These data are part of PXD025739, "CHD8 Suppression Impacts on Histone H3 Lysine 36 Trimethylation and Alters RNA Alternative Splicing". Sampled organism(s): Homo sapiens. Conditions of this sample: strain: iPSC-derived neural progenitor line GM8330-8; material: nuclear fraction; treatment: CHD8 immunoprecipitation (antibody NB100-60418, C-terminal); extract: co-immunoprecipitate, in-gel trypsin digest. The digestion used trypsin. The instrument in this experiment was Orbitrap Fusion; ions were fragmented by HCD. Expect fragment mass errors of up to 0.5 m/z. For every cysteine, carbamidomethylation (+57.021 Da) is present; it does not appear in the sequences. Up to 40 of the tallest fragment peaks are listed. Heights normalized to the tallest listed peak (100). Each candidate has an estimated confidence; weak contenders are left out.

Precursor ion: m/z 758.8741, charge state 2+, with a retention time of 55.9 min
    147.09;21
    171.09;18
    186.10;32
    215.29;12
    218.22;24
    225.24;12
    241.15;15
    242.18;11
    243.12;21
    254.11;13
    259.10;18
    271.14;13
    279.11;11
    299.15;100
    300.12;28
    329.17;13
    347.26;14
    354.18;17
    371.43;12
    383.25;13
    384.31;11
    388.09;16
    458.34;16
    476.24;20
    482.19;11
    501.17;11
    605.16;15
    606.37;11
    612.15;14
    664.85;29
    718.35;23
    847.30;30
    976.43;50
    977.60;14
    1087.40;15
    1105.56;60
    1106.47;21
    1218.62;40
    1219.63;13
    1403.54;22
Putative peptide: IGQLEEQ[+0.9840]LEQ[+0.9840]EAK - 0.99
PTMs: deamidation on Q7 and deamidation on Q10
Formula: C64H105N15O27
Precursor error: +2.1 ppm
Cleavages seen: 12 of 12
Source protein: Myosin-10 (MYH10, P35580)
What each peak is:
m/z 147.09: y(1)
m/z 171.09: b(2)
m/z 218.22: y(2)
m/z 271.14: a(3)
m/z 299.15: b(3)
m/z 329.17: y(3)-18
m/z 347.26: y(3)
m/z 458.34: y(4)-18
m/z 476.24: y(4)
m/z 605.16: y(5)
m/z 664.85: y(11)-18^2+
m/z 718.35: y(6)
m/z 847.30: y(7)
m/z 976.43: y(8)
m/z 977.60: y(8) isotope
m/z 1087.40: y(9)-18
m/z 1105.56: y(9)
m/z 1106.47: y(9) isotope
m/z 1218.62: y(10)
m/z 1219.63: y(10) isotope
m/z 1403.54: y(12)